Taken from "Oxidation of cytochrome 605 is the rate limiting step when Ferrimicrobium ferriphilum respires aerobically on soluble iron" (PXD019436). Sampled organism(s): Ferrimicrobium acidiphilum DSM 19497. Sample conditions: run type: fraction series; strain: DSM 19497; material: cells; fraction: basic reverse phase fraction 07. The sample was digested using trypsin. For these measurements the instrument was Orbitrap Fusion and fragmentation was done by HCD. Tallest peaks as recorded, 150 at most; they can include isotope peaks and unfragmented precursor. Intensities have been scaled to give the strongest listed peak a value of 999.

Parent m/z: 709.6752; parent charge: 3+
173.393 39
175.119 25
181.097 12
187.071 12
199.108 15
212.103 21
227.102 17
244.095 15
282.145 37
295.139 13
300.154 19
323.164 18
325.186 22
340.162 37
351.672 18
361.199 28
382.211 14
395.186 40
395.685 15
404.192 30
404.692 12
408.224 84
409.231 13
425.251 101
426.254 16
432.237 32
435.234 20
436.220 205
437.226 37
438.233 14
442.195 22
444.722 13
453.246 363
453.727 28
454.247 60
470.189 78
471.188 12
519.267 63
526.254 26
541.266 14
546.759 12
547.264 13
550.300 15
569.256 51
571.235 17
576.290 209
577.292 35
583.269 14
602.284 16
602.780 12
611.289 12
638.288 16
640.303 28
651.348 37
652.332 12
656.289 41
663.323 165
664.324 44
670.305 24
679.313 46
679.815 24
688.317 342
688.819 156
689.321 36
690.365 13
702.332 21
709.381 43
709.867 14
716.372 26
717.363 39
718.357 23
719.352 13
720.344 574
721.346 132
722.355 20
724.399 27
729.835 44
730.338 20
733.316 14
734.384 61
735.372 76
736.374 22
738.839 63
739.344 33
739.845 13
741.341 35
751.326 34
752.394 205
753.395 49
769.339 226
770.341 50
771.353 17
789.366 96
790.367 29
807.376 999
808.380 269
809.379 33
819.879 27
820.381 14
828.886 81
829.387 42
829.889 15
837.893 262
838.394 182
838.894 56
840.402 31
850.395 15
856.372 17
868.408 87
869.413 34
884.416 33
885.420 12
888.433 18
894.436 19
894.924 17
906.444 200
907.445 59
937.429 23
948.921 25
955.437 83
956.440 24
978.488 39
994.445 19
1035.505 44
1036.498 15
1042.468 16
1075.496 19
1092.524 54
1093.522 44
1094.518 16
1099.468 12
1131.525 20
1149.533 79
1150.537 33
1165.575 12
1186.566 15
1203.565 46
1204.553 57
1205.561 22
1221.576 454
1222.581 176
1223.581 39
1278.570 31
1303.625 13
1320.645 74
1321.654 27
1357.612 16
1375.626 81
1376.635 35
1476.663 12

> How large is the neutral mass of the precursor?
Using (m/z − 1.00728) × 3, the mass is 2126.004 Da.

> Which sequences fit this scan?
AGPNLPTTPEGGEVSGSGSAWR
Estimated probability: 99%

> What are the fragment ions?
807.376 [y8], 720.344 [y7], 1221.576 [b13], 453.246 [b5], 688.317 [y14^2+], 808.380 [y8 M+1], 837.893 [y17^2+], 576.290 [y5], 436.220 [b5-17], 752.394 [b8], 906.444 [y9], 838.394 [y17^2+ M+1], 1222.581 [b13 M+1], 663.323 [y6], 688.819 [y14^2+ M+1], 721.346 [y7 M+1], 425.251 [a5], 789.366 [y16^2+], 828.886 [y17-18^2+], 1375.626 [y14], 1149.533 [y12], 470.189 [int(PEGGE)], 735.372 [b8-17], 1320.645 [b14], 519.267 [y4], 738.839 [y15^2+], 734.384 [b8-18], 454.247 [b5 M+1], 907.445 [y9 M+1], 1204.553 [b13-17], 838.894 [y17^2+ M+2], 1092.524 [b12], 569.256 [int(PEGGEV)], 753.395 [b8 M+1], 1203.565 [b13-18], 679.313 [y14-18^2+], 664.324 [y6 M+1], 1093.522 [b12 M+1], 1035.505 [b11], 729.835 [y15-18^2+], 829.387 [y17-18^2+ M+1], 395.186 [y8-18^2+], 1223.581 [b13 M+2], 978.488 [b10], 282.145 [int(PTT-18)], 437.226 [b5-17 M+1], 651.348 [b7], 340.162 [b4], 689.321 [y14^2+ M+2], 1376.635 [y14 M+1], 577.292 [y5 M+1], 739.344 [y15^2+ M+1], 1150.537 [y12 M+1], 809.379 [y8 M+2], 432.237 [y3], 1278.570 [y13], 404.192 [y8^2+], 361.199 [y2], 453.727 [y9^2+], 724.399 [a8], 1321.654 [b14 M+1], 526.254 [int(PTTPE)], 175.119 [y1], 679.815 [y14-18^2+ M+1], 736.374 [b8-17 M+1], 1205.561 [b13-17 M+1], 325.186 [int(PNL)], 702.332 [y7-18], 212.103 [int(PN)], 435.234 [b5-18], 722.355 [y7 M+2], 1131.525 [y12-18], 730.338 [y15-18^2+ M+1], 300.154 [int(PTT)], 894.436 [y18^2+], 888.433 [y9-18], 351.672 [y7-18^2+], 227.102 [int(PE)], 426.254 [a5 M+1], 1357.612 [y14-18], 1094.518 [b12 M+2], 395.685 [y8-18^2+ M+1], 550.300 [b6], 199.108 [int(PT)], 829.889 [y17-18^2+ M+2], 244.095 [int(EGG)], 438.233 [b5-17 M+2], 583.269 [int(PTTPEG)], 382.211 [int(GPNL)], 739.845 [y15^2+ M+2], 547.264 [y11^2+ M+1], 444.722 [y9-18^2+], 1303.625 [b14-17], 1476.663 [y15], 187.071 [int(EG)], 546.759 [y11^2+], 404.692 [y8^2+ M+1], 181.097 [int(PT-18)]

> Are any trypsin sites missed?
Missed cleavages: none.

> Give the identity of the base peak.
The peak at m/z 807.376 comes from y8, that is, the last 8 residues (SGSGSAWR), charge 1+.

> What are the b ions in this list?
b4, b5, b6, b7, b8, b10, b11, b12, b13 and b14.